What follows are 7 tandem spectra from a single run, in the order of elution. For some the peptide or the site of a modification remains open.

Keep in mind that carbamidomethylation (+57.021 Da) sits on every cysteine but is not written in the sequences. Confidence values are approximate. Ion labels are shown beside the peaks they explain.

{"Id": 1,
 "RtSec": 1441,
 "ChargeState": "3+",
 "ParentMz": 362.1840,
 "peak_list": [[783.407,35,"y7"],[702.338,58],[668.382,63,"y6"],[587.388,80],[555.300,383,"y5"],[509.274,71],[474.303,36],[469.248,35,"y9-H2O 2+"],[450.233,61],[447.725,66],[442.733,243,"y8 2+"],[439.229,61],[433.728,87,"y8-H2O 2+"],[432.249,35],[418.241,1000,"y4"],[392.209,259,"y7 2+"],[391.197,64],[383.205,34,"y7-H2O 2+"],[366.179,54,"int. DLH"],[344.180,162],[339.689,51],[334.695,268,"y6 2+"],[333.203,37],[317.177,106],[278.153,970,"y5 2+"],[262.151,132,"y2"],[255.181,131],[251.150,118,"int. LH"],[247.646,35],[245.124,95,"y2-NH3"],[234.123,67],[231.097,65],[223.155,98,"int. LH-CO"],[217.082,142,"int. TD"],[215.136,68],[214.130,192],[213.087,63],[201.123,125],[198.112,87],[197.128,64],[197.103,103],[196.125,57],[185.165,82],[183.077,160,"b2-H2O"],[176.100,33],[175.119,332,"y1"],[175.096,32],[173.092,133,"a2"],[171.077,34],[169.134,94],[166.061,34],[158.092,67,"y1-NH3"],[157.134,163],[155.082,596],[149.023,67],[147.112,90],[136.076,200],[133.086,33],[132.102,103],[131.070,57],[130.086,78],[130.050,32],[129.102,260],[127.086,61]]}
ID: EATDLHGVSR, probability 0.99
PTMs: none
Formula: C44H73N15O17
Matched intensity: 54%
Residues whose order the peaks leave open: E1-A2, G7-V8

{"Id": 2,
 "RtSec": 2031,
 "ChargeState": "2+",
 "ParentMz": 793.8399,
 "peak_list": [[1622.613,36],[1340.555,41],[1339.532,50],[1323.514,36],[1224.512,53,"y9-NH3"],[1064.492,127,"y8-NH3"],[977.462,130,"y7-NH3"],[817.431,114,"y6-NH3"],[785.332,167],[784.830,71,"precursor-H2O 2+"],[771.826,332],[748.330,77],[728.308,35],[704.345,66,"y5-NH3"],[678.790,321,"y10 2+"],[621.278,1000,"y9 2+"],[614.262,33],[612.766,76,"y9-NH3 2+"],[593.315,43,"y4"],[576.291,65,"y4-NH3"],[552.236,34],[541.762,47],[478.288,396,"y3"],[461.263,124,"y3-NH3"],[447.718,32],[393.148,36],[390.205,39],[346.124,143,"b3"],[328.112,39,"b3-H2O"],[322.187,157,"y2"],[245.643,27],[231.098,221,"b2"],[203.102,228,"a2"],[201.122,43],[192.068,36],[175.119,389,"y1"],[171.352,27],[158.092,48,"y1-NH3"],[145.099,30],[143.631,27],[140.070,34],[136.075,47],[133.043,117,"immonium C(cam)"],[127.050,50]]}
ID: TEDCSCLQDRFR, probability 0.99
PTMs: only the fixed ones
Formula: C62H99N21O24S2
Matched intensity: 75%
Residues whose order the peaks leave open: T1-E2, C4-Q8

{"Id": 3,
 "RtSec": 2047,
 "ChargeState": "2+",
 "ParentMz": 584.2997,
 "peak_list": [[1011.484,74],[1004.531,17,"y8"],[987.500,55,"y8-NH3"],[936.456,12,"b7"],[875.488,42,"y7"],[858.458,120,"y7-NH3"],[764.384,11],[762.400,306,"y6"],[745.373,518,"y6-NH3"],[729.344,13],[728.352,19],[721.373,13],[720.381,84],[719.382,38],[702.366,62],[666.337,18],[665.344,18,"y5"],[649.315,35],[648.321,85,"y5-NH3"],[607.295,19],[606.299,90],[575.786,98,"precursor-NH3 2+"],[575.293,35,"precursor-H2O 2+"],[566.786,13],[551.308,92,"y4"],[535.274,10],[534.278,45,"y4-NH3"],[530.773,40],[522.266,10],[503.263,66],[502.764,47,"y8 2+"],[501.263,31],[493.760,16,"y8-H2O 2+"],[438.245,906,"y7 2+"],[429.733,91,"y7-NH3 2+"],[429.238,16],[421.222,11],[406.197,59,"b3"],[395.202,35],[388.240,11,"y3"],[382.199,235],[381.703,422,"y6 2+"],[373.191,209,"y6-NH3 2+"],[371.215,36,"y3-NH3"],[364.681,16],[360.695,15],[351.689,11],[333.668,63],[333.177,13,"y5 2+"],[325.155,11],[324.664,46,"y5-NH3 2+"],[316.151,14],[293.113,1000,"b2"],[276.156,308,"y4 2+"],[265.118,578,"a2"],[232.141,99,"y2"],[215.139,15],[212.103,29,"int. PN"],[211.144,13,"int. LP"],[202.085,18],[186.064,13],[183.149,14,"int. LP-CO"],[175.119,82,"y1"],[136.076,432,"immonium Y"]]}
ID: YELPNYRGR, probability 0.99
PTMs: none
Formula: C52H78N16O15
Matched intensity: 84%
Residues whose order the peaks leave open: none

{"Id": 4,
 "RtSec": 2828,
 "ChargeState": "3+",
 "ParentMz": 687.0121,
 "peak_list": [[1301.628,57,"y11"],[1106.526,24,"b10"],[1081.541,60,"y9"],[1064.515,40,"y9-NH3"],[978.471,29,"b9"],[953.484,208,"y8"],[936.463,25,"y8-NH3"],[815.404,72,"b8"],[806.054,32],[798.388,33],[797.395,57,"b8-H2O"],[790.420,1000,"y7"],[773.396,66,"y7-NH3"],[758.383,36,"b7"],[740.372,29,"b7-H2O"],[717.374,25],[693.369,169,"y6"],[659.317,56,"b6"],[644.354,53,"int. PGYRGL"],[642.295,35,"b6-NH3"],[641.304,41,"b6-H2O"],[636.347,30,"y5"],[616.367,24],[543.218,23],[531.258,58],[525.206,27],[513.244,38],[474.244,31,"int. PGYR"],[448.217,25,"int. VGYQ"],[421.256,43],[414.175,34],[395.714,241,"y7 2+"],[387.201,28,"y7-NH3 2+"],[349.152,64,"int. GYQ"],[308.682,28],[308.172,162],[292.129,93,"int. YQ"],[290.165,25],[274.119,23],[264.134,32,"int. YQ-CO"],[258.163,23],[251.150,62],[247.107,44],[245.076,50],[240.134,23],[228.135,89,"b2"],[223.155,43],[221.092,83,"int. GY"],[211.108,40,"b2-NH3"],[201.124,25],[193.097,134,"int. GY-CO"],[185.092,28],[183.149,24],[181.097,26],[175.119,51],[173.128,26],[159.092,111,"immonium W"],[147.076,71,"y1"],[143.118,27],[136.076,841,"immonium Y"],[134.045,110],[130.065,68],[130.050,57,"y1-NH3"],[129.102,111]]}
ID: VQSGTWVGYQYPGYRGLQ, probability 0.99
PTMs: none
Formula: C95H135N25O27
Matched intensity: 75%
Residues whose order the peaks leave open: V1-Q2, S3-W6, Y14-L17

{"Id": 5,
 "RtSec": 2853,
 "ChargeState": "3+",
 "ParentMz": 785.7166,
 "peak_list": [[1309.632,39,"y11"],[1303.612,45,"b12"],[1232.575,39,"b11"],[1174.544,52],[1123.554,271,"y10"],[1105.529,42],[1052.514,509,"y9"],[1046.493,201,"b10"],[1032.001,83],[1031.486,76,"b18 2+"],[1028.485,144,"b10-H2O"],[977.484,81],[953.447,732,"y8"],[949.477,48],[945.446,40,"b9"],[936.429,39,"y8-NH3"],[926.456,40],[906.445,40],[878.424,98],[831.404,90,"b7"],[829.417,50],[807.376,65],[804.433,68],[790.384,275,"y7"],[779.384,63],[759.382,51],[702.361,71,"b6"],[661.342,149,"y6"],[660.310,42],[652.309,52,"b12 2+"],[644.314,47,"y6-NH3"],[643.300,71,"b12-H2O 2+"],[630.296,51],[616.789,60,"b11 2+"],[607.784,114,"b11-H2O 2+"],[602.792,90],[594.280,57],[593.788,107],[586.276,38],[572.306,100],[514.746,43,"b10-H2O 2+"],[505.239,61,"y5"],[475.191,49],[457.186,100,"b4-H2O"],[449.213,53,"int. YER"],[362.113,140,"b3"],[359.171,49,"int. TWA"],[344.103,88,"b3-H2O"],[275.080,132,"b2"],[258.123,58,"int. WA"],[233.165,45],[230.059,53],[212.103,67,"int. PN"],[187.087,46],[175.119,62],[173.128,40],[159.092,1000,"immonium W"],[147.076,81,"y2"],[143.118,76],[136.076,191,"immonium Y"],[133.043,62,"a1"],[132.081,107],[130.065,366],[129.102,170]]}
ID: CNSIKVEGGTWAVYERPNFAG, probability 0.99
PTMs: only the fixed ones
Formula: C104H155N29O32S
Matched intensity: 69%
Residues whose order the peaks leave open: C1-N2, I4-V6, P17-N18, A20-G21

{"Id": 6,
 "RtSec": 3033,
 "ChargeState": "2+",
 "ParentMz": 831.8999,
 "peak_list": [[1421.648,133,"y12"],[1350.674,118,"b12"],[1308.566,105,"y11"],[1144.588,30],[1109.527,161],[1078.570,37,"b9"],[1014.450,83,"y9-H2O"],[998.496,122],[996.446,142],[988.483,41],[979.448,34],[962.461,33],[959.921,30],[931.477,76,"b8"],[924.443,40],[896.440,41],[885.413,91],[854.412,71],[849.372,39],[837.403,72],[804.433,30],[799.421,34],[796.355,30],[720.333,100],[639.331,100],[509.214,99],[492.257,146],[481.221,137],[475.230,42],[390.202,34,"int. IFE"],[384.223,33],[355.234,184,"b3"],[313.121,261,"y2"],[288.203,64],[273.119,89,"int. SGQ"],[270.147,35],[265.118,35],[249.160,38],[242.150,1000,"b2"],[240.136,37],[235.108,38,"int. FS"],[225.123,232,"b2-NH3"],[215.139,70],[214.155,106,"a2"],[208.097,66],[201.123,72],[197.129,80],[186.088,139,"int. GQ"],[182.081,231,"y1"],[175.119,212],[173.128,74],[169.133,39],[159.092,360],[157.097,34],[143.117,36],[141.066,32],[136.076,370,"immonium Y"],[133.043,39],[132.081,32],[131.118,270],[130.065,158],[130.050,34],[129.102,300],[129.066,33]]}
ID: IQIFEKGDFSGQMY, probability 0.75; else another sequence or form, probability 0.25

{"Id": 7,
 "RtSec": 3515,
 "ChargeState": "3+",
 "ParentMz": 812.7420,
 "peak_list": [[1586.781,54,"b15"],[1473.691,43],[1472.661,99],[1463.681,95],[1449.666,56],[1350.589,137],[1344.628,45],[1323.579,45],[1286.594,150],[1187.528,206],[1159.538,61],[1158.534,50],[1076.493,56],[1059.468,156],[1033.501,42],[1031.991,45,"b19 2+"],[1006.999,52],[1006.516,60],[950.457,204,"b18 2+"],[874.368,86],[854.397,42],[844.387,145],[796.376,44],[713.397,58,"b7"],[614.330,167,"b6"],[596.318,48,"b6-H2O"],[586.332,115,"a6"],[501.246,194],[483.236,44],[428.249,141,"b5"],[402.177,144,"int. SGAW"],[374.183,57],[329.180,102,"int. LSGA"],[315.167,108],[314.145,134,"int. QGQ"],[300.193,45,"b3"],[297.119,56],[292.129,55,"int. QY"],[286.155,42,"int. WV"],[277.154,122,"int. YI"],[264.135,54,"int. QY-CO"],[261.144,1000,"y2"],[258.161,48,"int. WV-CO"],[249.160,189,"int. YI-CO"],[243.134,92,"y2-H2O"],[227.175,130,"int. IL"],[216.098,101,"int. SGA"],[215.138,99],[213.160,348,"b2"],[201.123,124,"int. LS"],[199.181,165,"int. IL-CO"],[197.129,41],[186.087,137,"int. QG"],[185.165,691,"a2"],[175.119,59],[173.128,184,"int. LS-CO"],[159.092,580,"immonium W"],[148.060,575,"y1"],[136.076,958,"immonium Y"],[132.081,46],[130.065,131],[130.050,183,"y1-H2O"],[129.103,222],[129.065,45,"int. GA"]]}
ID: VLSGAWVGFEHAGFQGQQYILE, probability 0.90
PTMs: none
Formula: C114H162N28O32
Matched intensity: 72%
Residues whose order the peaks leave open: V1-L2, G4-A5, G8-Q15, G16-Q18

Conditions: Taxonomy: Homo sapiens. Digestion of the proteins employed trypsin. How were the spectra acquired? On Q Exactive, using HCD.